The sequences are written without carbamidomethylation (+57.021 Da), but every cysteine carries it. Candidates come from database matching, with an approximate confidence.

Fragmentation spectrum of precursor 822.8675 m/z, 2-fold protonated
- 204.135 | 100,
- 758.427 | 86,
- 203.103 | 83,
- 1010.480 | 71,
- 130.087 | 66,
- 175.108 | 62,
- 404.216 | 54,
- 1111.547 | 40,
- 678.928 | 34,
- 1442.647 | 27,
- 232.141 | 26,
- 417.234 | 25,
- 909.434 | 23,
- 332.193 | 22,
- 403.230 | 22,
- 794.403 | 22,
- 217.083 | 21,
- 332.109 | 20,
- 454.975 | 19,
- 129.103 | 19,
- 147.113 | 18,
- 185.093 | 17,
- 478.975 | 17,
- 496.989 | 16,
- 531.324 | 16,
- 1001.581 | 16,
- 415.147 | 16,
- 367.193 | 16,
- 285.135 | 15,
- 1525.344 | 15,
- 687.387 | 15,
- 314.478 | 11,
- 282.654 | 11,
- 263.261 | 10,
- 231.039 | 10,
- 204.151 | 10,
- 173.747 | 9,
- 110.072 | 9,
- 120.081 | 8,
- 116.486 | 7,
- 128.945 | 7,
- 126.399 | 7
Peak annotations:
ion	m/z
y_1	147.113
y_2	204.135
y_3	332.193
y_4	403.230
y_7	794.403
y_8	909.434
y_9	1010.480
b_2	203.103
y_1-H2O	129.103
y_1-NH3	130.087
b_2-H2O	185.093
b_4-H2O	415.147
a_2	175.108
internal-TD	217.083
internal-TDD	332.109
Match: TTDDTTTDN(+0.98)YIAQGK, fairly confident, 95% or TTDDTTTDNYIAQ(+0.98)GK, doubtful, 5%
PTMs: deamidation on N9; Calculated monoisotopic mass: 1643.7162 Da; Bond coverage: 8 of 14; Taxon: Homo sapiens; Residues the ladder does not order: D3-T6, N9-I11

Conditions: The sample material stems from Homo sapiens. Recorded for this sample: strain: HEK293T; material: cells; method: Q Exactive, data-dependent MS/MS. Cleaved with trypsin. Which fragmentation method? HCD.